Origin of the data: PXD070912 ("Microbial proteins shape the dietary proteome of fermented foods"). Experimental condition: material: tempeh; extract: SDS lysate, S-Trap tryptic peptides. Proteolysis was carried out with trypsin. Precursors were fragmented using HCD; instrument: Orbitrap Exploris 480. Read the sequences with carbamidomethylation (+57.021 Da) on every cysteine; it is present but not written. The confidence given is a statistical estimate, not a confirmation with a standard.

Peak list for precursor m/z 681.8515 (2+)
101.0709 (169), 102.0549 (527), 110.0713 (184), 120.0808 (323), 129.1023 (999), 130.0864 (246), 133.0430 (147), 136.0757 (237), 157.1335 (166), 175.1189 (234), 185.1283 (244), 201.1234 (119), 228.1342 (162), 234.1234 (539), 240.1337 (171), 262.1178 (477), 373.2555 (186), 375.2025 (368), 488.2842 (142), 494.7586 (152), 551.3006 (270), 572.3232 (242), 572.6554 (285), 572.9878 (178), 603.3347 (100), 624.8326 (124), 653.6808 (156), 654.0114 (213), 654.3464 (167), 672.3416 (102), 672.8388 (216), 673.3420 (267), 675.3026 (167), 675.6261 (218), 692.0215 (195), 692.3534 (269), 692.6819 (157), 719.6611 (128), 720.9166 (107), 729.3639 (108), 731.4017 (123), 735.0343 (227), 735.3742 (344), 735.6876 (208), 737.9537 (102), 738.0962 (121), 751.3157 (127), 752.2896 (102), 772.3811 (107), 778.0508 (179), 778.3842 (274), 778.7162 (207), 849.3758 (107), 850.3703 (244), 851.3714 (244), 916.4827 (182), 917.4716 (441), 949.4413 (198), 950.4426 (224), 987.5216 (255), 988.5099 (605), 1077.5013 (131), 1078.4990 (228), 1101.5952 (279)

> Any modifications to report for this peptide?
Yes, the peptide is modified: deamidation on N9.

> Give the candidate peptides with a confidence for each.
{"NFLAGEKDN[Deamidated]VVR": "99%"}

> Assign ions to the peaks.
imm. E 102.0549
imm. F 120.0808
y1 175.1189
a2 234.1234
b2 262.1178
y3 373.2555
b3 375.2025
y4 488.2842
y9++ 494.7586
y10++ 551.3006
y11++ 624.8326
p-NH3++ 673.3420
y6 731.4017
y8 917.4716
y9 988.5099
y10 1101.5952

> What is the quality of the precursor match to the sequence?
From the calculated m/z, 681.8542, an error of -4.0 ppm follows.

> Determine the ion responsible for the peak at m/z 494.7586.
That peak, m/z 494.7586, is y9++: the last 9 residues (AGEKDNVVR), charge 2+.

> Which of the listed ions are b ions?
b2 and b3.

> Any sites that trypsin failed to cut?
It contains 1, located after K7.